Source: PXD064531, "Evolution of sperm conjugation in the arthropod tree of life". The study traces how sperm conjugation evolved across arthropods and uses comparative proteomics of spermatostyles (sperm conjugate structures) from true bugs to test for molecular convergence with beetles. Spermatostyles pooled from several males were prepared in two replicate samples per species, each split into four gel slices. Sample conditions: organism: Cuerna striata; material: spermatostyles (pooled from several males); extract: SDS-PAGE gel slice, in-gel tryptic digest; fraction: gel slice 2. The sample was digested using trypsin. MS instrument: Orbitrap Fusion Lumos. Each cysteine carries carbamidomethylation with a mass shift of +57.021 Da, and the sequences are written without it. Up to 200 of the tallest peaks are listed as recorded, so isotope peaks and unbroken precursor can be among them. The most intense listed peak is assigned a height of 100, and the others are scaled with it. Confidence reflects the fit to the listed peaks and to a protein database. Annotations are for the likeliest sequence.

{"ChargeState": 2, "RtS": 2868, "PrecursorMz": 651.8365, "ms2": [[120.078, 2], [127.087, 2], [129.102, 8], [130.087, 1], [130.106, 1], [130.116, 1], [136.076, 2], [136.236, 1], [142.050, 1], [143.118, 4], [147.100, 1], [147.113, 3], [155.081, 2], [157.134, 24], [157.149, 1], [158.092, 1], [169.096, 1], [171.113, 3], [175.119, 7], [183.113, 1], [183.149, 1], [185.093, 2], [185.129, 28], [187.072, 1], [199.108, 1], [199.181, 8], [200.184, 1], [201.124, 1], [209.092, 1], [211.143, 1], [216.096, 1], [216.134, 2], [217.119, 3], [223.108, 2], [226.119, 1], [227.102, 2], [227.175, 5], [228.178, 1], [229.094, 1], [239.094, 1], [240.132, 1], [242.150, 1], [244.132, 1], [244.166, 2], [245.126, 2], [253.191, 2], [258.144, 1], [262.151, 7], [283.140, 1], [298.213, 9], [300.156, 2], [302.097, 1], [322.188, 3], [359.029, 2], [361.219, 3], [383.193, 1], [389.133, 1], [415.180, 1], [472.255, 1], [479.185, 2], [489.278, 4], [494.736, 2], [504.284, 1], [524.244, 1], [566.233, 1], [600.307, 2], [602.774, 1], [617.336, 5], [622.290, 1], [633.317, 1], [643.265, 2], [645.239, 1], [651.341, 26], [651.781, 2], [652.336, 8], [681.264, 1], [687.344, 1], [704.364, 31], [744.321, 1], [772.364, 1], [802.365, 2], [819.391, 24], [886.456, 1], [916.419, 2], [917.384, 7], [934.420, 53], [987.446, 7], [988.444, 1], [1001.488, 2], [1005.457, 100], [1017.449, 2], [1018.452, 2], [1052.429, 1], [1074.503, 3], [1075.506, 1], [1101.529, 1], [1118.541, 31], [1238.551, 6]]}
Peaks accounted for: y1 +R = 175.119, y2 +S = 262.151, y3 +V = 361.219, y4 +Q = 489.278, y5 +Q = 617.336, y6 +S = 704.364, y7 +D = 819.391, y8 +D = 934.420, y9 +A = 1005.457, y10 +I = 1118.541, b2 +AL = 185.129, b3 +I = 298.213, y1-17 = 158.092, y2-17 = 245.126, y4-17 = 472.255, y5-17 = 600.307, y6-17 = 687.344, y7-17 = 802.365, y8-18 = 916.419, y9-18 = 987.446, a2 = 157.134, int. AD = 187.072, int. LI-28 = 199.181, int. SQ = 216.096, int. LI = 227.175, int. IAD = 300.156, int. ADD = 302.097, int. IADD = 415.180, int. LI-28 isotope = 200.184, int. LI isotope = 228.178, y9-18 isotope = 988.444
Sequences that fit:
1. ALIADDSQQVSR [99%]
Modified residues: none | Formula: C53H91N17O21 | Intensity explained: 72% | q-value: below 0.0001 | Neutral mass: 1301.658 Da | Order not fixed by the main ion series: A1-L2